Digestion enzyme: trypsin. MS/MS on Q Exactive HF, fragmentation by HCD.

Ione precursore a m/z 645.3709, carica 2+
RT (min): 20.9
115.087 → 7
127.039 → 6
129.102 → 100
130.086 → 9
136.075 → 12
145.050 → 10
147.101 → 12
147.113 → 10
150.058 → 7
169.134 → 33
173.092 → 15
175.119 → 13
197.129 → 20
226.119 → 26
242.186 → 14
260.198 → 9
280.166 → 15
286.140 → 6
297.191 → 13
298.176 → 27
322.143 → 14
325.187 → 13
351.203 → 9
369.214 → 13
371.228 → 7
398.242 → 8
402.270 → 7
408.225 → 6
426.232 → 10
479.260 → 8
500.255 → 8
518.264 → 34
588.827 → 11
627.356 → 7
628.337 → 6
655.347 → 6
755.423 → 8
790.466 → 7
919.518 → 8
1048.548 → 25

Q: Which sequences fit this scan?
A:
* LKEESTTVAALK [secure]

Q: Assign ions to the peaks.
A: 147.113 y1, 260.198 y2, 402.270 y4, 790.466 y8, 1048.548 y10, 588.827 y11++, 242.186 b2, 371.228 b3, 129.102 y1-H2O, 130.086 y1-NH3

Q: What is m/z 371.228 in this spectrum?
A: You are looking at b3 at m/z 371.228, which corresponds to the first 3 residues (LKE), charge 1+.